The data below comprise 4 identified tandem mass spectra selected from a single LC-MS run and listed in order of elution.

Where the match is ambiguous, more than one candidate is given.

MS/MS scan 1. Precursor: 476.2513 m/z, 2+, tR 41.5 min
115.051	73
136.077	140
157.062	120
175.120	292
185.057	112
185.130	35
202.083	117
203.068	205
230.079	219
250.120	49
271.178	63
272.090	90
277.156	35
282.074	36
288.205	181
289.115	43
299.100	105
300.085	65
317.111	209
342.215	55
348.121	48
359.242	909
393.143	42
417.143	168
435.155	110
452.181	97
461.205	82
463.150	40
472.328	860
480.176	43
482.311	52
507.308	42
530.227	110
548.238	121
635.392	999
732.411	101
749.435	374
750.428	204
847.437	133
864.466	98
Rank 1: SN[Deamidated]NYLALR [0.95]
Calculated mass: 950.4821 Da
Share of listed intensity explained: 81%
Protein's organism: Homo sapiens
Order taken from the database: none
Assignments:
  175.120 y1
  288.205 y2
  359.242 y3
  472.328 y4
  635.392 y5
  749.435 y6
  864.466 y7
  203.068 b2
  317.111 b3
  480.176 b4
  271.178 y2-NH3
  342.215 y3-NH3
  732.411 y6-NH3
  847.437 y7-NH3
  185.057 b2-H2O
  299.100 b3-H2O
  300.085 b3-NH3
  463.150 b4-NH3
  289.115 a3
  452.181 a4
  185.130 internal-LA
  202.083 internal-N[Deamidated]N-CO
  230.079 internal-N[Deamidated]N
  277.156 internal-YL
  393.143 internal-N[Deamidated]NY
  136.077 immonium Y

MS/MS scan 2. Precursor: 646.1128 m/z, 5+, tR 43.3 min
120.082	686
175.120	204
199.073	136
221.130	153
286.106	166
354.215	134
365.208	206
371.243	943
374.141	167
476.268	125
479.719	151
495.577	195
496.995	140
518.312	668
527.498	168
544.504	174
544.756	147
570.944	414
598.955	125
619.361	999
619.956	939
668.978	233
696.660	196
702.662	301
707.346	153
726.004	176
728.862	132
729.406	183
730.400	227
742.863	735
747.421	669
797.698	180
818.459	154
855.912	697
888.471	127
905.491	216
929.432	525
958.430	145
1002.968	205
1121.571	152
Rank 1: GRNEEKEDLRGEAPEM[Oxidation]FTSESAQTFPVR [0.99]
Calculated mass: 3225.4997 Da
Share of listed intensity explained: 84%
Protein's organism: Homo sapiens
Order taken from the database: G1-D8, L9-E12, P14-E15, S19-E20, P26-V27
Assignments:
  175.120 y1
  371.243 y3
  518.312 y4
  619.361 y5
  747.421 y6
  818.459 y7
  905.491 y8
  1121.571 y10
  958.430 b8
  479.719 b8++
  707.346 b12++
  742.863 b13++
  495.577 b13+++
  855.912 b15++
  570.944 b15+++
  929.432 b16++
  619.956 b16+++
  1002.968 b17++
  668.978 b17+++
  702.662 b18+++
  354.215 y3-NH3
  729.406 y6-H2O
  730.400 y6-NH3
  365.208 y6-H2O++
  888.471 y8-NH3
  374.141 internal-PEM[Oxidation]
  120.082 immonium F

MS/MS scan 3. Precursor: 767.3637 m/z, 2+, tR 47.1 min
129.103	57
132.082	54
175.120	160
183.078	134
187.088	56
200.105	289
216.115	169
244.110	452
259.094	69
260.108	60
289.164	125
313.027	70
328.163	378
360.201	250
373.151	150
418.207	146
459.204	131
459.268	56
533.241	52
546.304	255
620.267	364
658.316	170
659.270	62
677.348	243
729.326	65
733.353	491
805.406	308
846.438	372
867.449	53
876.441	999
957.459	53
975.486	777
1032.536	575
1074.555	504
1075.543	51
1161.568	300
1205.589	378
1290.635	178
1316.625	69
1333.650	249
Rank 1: AQQMVEILSDENR as its M+1 isotope [0.90]
Calculated mass: 1531.7301 Da
Share of listed intensity explained: 50%
Protein's organism: Homo sapiens
Order taken from the database: A1-Q2
Assignments:
  175.120 y1
  289.164 y2
  418.207 y3
  533.241 y4
  620.267 y5
  733.353 y6
  846.438 y7
  975.486 y8
  1074.555 y9
  1205.589 y10
  1333.650 y11
  200.105 b2
  328.163 b3
  459.204 b4
  1316.625 y11-NH3
  183.078 b2-NH3
  260.108 internal-QM

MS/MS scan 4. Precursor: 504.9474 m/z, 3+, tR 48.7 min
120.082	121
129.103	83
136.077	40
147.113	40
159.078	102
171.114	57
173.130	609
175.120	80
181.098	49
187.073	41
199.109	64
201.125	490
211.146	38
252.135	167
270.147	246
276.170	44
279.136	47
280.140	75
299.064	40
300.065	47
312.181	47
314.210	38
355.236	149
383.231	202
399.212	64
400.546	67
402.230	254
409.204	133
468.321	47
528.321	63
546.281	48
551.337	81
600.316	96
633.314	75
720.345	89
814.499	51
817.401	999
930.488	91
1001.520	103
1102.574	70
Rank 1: TVLPTALPSSFSHR [0.99]
Calculated mass: 1511.8096 Da
Share of listed intensity explained: 77%
Protein's organism: Homo sapiens
Order taken from the database: T1-V2
Assignments:
  175.120 y1
  312.181 y2
  399.212 y3
  546.281 y4
  633.314 y5
  720.345 y6
  817.401 y7
  409.204 y7++
  930.488 y8
  1001.520 y9
  1102.574 y10
  600.316 y11++
  400.546 y11+++
  201.125 b2
  314.210 b3
  173.130 a2
  171.114 internal-PT-CO
  181.098 internal-PT-H2O
  199.109 internal-PT
  211.146 internal-LP
  252.135 internal-PTA-H2O
  270.147 internal-PTA
  383.231 internal-LPTA
  120.082 immonium F

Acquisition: Organism: Homo sapiens. Enzyme used for proteolysis: trypsin. Fragmentation technique: HCD.